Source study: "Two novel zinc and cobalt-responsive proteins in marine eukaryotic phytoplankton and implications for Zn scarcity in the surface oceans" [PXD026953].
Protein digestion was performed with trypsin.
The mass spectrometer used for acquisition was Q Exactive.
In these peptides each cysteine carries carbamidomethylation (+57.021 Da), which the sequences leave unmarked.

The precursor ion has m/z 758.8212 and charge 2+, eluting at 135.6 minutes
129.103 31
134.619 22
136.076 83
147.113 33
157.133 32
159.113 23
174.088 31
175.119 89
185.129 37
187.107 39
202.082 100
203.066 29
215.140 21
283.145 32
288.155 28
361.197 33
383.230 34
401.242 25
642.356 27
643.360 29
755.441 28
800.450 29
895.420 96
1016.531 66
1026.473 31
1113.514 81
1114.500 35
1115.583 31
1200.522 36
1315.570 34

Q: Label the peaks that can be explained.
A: 175.12 = y1 +R | 361.20 = y2 +W | 895.42 = y6 | 1026.47 = y7 +M | 1113.51 = y8 +S | 1200.52 = y9 +S | 1315.57 = y10 +D | 202.08 = b2 +NS | 174.09 = a2 | 203.07 = SD internal | 136.08 = Y immonium

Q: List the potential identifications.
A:
1. NSDSSMEEYIWR, very high, 99%

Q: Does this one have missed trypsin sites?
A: The peptide contains none.

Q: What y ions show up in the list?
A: y1, y2, y6, y7, y8, y9 and y10.